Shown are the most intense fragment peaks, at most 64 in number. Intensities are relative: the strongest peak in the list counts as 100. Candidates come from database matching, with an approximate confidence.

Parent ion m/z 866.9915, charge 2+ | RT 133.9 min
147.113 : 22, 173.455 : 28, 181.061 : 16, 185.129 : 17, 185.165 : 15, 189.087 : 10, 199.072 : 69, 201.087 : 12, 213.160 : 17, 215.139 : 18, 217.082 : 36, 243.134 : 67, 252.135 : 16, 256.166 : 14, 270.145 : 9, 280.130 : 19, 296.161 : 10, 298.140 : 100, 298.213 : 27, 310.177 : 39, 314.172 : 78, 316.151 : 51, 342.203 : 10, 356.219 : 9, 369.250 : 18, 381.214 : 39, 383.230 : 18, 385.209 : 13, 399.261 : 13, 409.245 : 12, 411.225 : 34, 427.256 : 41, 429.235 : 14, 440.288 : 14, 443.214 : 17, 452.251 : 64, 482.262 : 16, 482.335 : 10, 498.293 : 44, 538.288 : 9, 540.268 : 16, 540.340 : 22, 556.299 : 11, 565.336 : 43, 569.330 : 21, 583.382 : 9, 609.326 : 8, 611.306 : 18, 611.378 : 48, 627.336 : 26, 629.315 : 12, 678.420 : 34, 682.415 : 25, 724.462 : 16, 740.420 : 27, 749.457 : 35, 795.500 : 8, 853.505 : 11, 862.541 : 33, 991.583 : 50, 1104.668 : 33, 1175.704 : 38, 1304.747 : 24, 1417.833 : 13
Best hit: ESVLEAIELALLAAYK, confident, 99%
Mods: none; Monoisotopic mass: 1731.9659 Da; Precursor mass error: +1.5 ppm; Explained intensity: 72%; Cleavages seen: 14 of 15; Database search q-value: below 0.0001; Measured neutral mass: 1731.968 Da; Residues whose order the peaks leave open: E1-S2
Assigned peaks:
m/z 147.11: y1
m/z 185.13: int(AI)
m/z 185.17: int(VL-CO)
m/z 189.09: a2
m/z 199.07: b2-H2O
m/z 201.09: int(EA)
m/z 213.16: int(VL)
m/z 215.14: int(LE-CO)
m/z 217.08: b2
m/z 243.13: int(LE)
m/z 256.17: int(LAA)
m/z 296.16: int(LEA-H2O)
m/z 298.14: b3-H2O
m/z 298.21: int(LAL)
m/z 310.18: y2
m/z 314.17: int(LEA)
m/z 316.15: b3
m/z 342.20: int(VLE)
m/z 356.22: int(IEL)
m/z 369.25: int(ALLA)
m/z 381.21: y3
m/z 411.23: b4-H2O
m/z 427.26: int(LEAI)
m/z 429.24: b4
m/z 443.21: int(EAIE)
m/z 452.25: y4
m/z 540.27: b5-H2O
m/z 565.34: y5
m/z 611.31: b6-H2O
m/z 629.32: b6
m/z 678.42: y6
m/z 749.46: y7
m/z 862.54: y8
m/z 991.58: y9
m/z 1104.67: y10
m/z 1175.70: y11
m/z 1304.75: y12
m/z 1417.83: y13

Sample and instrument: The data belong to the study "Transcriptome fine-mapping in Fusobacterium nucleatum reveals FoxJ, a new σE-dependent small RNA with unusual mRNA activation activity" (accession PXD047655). The material is from Fusobacterium nucleatum subsp. nucleatum ATCC 23726. Sample details: strain: ATCC 23726; material: cells; genome: NZ_CP028109.1. Digested with trypsin. The measurements used Orbitrap Fusion as the mass spectrometer and HCD for fragmentation.